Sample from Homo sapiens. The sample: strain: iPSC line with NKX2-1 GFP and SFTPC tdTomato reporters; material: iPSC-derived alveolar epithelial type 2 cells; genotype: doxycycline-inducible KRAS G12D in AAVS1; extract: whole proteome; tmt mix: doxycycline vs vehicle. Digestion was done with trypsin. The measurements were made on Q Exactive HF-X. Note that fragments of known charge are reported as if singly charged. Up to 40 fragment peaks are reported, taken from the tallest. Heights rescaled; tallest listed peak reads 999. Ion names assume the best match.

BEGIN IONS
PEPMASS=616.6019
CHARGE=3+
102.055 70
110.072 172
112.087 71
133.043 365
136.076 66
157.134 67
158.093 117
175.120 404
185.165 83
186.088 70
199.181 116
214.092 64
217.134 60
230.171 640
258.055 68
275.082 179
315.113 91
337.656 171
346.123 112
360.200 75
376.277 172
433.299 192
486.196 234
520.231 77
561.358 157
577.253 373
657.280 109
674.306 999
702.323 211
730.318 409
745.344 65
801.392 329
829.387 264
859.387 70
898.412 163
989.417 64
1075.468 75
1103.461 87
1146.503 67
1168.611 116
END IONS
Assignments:
175.120: y1
360.200: y3
520.231: y4
577.253: y5
674.306: y6
337.656: y6++
745.344: y7
859.387: y8
486.196: b4
730.318: b6
829.387: b7
989.417: b8
1103.461: b9
158.093: y1-NH3
657.280: y6-NH3
702.323: a6
801.392: a7
1075.468: a9
186.088: internal-NA
275.082: internal-C[+57.0215]N
315.113: internal-PGC[+57.0215]
112.087: R-NH3 immonium
133.043: C(cam) immonium
Suggested sequence: [+42.0106]-GDDRPFVC[+57.0215]NAPGC[+57.0215]GQR
Assignment confidence: firm, 99%
Mods: acetylation on the N-terminus, carbamidomethylation on C8 and carbamidomethylation on C13 | Monoisotopic mass: 1846.7839 Da | Precursor mass error: -0.0 ppm | Cleavages seen: 10 of 15 | Source protein: Cyclic AMP-dependent transcription factor ATF-7 (ATF7, P17544) | Order taken from the database: G1-R4, P5-F6, G14-Q15